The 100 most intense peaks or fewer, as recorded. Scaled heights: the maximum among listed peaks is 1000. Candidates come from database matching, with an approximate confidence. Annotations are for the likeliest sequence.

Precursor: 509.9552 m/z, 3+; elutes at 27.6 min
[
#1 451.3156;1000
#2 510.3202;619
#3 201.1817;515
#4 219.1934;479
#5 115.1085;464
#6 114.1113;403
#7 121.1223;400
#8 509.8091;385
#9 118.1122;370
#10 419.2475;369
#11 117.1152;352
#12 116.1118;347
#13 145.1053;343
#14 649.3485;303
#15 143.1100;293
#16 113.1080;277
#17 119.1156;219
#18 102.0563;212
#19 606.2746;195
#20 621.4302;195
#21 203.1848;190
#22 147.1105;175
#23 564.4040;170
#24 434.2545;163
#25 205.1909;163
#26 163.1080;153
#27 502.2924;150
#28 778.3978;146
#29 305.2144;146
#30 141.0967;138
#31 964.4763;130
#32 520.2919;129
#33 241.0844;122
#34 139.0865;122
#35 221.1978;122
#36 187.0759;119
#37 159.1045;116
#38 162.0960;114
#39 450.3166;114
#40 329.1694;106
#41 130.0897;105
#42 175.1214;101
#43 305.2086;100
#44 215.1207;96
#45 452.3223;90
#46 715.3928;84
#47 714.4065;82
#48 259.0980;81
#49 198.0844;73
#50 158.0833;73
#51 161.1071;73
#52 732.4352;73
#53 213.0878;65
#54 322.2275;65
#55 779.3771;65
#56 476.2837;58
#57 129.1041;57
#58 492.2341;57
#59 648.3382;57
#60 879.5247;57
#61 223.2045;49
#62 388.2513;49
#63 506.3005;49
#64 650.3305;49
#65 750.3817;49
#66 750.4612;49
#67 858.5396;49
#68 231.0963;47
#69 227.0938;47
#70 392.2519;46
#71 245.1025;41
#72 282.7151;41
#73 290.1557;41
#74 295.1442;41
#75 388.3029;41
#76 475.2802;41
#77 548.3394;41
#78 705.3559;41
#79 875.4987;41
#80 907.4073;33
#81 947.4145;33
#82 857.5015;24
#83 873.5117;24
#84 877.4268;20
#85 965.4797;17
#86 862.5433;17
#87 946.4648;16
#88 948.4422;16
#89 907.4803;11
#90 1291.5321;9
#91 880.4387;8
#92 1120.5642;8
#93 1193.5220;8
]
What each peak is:
451.32 y1
564.40 y2
621.43 y3
750.46 y4
879.52 y5
419.25 b1
649.35 b3
778.40 b4
502.29 b2-H2O
947.41 b6-NH3
102.06 Imm-E
305.21 tag ion
113.11 tag reporter
114.11 tag reporter
115.11 tag reporter
116.11 tag reporter
117.12 tag reporter
118.11 tag reporter
119.12 tag reporter
121.12 tag reporter
452.32 y1 isotope
Top candidate: (+304.21)-NTEEEGLK(+304.21)
Confidence: very high, 98%
Elemental formula: C51[13C]14H110N16[15N]2O23
Precursor mass error: +2.4 ppm
Share of listed intensity explained: 44%
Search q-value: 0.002
Source protein: Bcl-2-associated transcription factor 1 (BCLAF1, Q9NYF8)
Protein positions: 430-437
Taxon: Homo sapiens
Neutral mass: 1526.844 Da
Residues whose order the peaks leave open: T2-E3

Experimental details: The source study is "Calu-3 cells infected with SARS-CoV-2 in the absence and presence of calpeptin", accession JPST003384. Sample: Homo sapiens. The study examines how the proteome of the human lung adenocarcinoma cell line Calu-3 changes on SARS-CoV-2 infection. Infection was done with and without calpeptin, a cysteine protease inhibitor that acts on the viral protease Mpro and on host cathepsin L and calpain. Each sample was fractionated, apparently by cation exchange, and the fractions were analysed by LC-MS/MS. Sample conditions: strain: Calu-3; material: cells. The digesting enzyme was trypsin. Measurements were performed with TripleTOF 5600 as the instrument.